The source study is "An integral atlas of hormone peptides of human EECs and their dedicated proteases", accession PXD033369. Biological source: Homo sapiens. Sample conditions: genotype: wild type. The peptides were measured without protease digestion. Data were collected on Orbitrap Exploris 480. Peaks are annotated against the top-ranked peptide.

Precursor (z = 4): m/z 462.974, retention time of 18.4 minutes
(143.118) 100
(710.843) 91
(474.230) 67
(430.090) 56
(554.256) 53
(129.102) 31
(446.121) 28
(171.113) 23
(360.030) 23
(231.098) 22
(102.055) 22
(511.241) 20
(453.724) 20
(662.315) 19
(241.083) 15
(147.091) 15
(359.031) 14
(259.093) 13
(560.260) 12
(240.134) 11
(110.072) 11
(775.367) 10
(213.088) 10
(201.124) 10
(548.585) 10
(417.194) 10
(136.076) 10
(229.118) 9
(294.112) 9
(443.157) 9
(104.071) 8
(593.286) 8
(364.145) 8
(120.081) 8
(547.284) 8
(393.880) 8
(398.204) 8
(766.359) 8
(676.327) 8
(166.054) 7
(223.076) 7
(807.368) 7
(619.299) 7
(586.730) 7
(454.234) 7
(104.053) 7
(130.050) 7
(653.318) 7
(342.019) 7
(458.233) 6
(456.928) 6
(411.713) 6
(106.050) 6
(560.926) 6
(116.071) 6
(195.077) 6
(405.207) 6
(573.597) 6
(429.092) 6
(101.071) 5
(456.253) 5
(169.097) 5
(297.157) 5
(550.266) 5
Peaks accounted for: Imm-E = 102.055, Imm-M = 104.053, a2 = 143.118, b2 = 171.113, VE-CO internal = 201.124, VE internal = 229.118, EE-CO internal = 231.098, EE-H2O internal = 241.083, EE internal = 259.093, y7^2 = 453.724, y12^3 = 474.230, y8^2 = 511.241, y4 = 547.284, y14^3 = 560.260, y15^3 = 593.286, y11-H2O^2 = 653.318, y11^2 = 662.315, y5 = 676.327, y12^2 = 710.843, y13-H2O^2 = 766.359, y13^2 = 775.367, y6 = 807.368
Putative IDs:
1. AVEEPSSKDVMEKRED | 99%
Modified residues: none
Chemical formula: C75H125N21O31S
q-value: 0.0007
Source protein: Chromogranin-A (CHGA, P10645)
Residues: 120-135
Precursor neutral mass: 1847.867 Da